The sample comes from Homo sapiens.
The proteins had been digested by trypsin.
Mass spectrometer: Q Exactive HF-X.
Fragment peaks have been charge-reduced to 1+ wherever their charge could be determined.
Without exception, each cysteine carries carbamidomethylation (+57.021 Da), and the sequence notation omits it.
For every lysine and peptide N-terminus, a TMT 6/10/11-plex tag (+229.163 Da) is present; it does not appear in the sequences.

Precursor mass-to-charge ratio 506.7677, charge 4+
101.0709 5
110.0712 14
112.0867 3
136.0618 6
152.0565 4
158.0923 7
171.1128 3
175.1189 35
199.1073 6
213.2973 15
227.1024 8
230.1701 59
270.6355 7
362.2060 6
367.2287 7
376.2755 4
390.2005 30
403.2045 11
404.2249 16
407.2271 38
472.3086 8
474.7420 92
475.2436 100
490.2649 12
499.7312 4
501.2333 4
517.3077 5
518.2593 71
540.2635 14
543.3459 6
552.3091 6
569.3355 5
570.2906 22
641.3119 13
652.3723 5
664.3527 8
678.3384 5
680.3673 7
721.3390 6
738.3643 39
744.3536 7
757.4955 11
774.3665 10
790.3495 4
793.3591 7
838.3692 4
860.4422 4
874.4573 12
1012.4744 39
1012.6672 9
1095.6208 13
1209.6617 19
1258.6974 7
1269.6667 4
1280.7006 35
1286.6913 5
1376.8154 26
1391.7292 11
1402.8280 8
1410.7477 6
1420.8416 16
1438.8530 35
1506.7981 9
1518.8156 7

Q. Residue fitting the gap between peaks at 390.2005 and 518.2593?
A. Spacing 128.0588 -> glutamine (Q), residue mass 128.0586.

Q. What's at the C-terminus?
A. R, that is, arginine.

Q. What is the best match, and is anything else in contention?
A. CQPEANKPTHNNR (99%)

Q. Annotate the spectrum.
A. 175.12 -> y1 +R, 403.20 -> y3 +NN, 540.26 -> y4 +H, 270.64 -> y4²⁺, 641.31 -> y5 +T, 738.36 -> y6 +P, 1095.62 -> y7 +K, 1209.66 -> y8 +N, 1280.70 -> y9 +A, 1506.80 -> y11 +PE, 390.20 -> b1 +C, 518.26 -> b2 +Q, 744.35 -> b4 +PE, 1286.69 -> b7 +ANK, 158.09 -> y1-NH3, 721.34 -> y6-NH3, 1391.73 -> y10-H2O, 501.23 -> b2-NH3, 1269.67 -> b7-NH3, 362.21 -> a1, 490.26 -> a2, 1258.70 -> a7, 543.35 -> int. ANK, 101.07 -> immonium Q, 110.07 -> immonium H, 112.09 -> immonium R-NH3, 230.17 -> tag ion